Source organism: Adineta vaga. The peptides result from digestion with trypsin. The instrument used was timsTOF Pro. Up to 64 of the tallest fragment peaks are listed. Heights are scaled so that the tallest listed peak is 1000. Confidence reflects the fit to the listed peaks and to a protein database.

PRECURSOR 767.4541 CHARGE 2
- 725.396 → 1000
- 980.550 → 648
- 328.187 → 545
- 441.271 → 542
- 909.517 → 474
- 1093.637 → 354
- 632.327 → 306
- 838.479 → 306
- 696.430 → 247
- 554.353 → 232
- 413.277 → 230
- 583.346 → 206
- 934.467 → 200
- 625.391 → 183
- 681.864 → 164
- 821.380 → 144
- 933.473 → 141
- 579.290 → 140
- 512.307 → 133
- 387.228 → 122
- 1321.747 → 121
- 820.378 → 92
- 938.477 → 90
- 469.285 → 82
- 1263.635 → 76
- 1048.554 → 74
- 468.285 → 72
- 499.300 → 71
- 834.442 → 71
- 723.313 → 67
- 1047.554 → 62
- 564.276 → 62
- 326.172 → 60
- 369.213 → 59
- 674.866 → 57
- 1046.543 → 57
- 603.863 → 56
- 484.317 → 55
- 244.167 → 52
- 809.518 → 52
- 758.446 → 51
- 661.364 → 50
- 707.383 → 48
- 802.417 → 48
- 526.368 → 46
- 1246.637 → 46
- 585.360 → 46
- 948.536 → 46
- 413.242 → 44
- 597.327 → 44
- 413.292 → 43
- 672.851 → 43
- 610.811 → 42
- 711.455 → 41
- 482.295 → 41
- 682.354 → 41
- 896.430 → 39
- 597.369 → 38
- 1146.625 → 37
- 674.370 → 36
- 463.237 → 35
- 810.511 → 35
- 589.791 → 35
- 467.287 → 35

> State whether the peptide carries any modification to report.
No, there is none to report.

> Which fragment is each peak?
| m/z | ion |
|---|---|
| 499.30 | y4 |
| 725.40 | y6 +PE |
| 838.48 | y7 +I |
| 909.52 | y8 +A |
| 980.55 | y9 +A |
| 1093.64 | y10 +I |
| 603.86 | y11++ +I |
| 1321.75 | y12 +D |
| 328.19 | b3 +LVD |
| 441.27 | b4 +I |
| 554.35 | b5 +I |
| 625.39 | b6 +A |
| 696.43 | b7 +A |
| 809.52 | b8 +I |
| 707.38 | y6-H2O |
| 413.28 | a4 |
| 758.45 | parent-H2O++ |
| 413.24 | internal DIIA |
| 579.29 | internal PESHK |

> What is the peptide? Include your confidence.
LVDIIAAIPESHKK [confident]

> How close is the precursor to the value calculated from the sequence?
The theoretical m/z is 767.4536, which gives an error of +0.7 ppm.

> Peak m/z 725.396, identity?
The ion at m/z 725.396 is y6, corresponding to the last 6 residues (PESHKK), charge 1+.

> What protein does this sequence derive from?
Elongator complex protein 3 (XAT740_LOCUS6094, A0A813WWF7, Adineta ricciae), residues 57 to 70 (other genes whose proteins hold it: 8).

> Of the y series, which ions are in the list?
y4, y6, y7, y8, y9, y10, y11 and y12.